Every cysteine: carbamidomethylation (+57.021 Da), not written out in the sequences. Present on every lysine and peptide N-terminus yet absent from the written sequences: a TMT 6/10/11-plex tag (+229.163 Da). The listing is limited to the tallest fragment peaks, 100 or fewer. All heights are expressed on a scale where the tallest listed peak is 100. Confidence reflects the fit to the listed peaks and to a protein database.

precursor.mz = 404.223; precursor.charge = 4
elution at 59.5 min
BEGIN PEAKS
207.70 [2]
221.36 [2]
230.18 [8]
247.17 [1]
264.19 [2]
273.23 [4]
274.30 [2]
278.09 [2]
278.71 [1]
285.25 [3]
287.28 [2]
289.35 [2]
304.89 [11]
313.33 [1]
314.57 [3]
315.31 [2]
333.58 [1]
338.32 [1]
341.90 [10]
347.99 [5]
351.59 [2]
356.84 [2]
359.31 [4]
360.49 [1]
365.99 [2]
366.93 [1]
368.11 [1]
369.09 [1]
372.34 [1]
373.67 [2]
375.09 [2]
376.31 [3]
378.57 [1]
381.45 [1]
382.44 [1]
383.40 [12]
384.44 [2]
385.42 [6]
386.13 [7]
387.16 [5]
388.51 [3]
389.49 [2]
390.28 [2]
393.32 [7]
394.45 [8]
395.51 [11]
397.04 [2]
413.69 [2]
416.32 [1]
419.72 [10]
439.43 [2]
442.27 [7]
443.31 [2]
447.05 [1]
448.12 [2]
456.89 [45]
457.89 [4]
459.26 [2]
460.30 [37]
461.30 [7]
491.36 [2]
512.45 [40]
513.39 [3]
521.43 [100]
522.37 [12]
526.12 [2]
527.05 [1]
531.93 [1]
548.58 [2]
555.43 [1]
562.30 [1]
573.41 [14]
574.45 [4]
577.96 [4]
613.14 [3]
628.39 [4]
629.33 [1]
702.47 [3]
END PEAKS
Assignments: 376.31 [y1 +K], 491.36 [y2 +D], 383.40 [y4(2+) +HH], 456.89 [y5(2+) +F], 304.89 [y5(3+)], 521.43 [y6(2+) +E], 577.96 [y7(2+) +L], 419.72 [y8(3+) +T], 460.30 [b2 +ET], 573.41 [b3 +L], 702.47 [b4 +E], 512.45 [y6-H2O(2+)], 442.27 [b2-H2O], 443.31 [b2-H2O iso1], 461.30 [b2 iso1], 574.45 [b3 iso1]
Candidate: ETLEFHHDK (high, 99%)
Mods: only the fixed ones; Backbone bonds with an ion: 7 of 8; Measured neutral mass: 1612.863 Da; Order taken from the database: none

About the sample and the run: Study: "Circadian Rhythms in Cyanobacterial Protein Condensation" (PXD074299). Sampled organism(s): Synechococcus elongatus PCC 7942 = FACHB-805. Sample details: strain: PCC 7942; time: dawn; extract: soluble supernatant fraction. Protease for the digest: trypsin. MS instrument: Orbitrap Fusion Lumos | fragmentation: CID. Fragment m/z values are accurate only to about 0.5.